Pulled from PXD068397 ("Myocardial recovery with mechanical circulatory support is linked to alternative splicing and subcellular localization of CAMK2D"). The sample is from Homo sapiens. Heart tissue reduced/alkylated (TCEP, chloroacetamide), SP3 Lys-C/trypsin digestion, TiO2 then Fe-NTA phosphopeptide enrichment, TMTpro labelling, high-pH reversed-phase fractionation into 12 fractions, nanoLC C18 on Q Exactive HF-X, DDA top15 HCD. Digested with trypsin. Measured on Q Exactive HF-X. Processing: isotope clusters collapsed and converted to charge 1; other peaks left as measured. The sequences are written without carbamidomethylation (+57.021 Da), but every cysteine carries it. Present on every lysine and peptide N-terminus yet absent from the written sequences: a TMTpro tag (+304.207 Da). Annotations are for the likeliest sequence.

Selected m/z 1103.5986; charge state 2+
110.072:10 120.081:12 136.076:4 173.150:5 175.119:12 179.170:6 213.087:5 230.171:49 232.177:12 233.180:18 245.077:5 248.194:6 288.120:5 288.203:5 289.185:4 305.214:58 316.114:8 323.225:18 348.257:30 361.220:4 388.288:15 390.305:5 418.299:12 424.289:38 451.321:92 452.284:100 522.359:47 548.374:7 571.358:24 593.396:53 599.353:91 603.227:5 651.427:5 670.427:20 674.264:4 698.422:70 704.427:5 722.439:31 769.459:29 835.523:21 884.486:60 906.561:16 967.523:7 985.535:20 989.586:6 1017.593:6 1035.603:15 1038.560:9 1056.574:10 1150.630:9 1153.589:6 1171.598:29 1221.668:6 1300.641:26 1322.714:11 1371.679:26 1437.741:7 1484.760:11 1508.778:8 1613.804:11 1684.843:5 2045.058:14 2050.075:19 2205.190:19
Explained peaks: 451.321 is y1, 522.359 is y2, 593.396 is y3, 722.439 is y4, 835.523 is y5, 906.561 is y6, 1035.603 is y7, 1150.630 is y8, 1221.668 is y9, 1322.714 is y10, 1437.741 is y11, 1508.778 is y12, 452.284 is b1, 599.353 is b2, 698.422 is b3, 769.459 is b4, 884.486 is b5, 985.535 is b6, 1056.574 is b7, 1171.598 is b8, 1300.641 is b9, 1371.679 is b10, 1484.760 is b11, 1613.804 is b12, 1684.843 is b13, 704.427 is y4-H2O, 1017.593 is y7-H2O, 967.523 is b6-H2O, 1038.560 is b7-H2O, 1153.589 is b8-H2O, 424.289 is a1, 571.358 is a2, 670.427 is a3, 245.077 is N(deam)E internal, 288.120 is ADT internal, 316.114 is AN(deam)E internal, 120.081 is immonium F, 305.214 is intact tag
Suggested sequence: FFVADTAN(deam)EALEAAK - 0.99
Mods: deamidation on N8
Molecular formula: C88[13C]14H158N18[15N]4O31
Monoisotopic mass: 2205.1814 Da
Organism: Homo sapiens
Order not fixed by the main ion series: none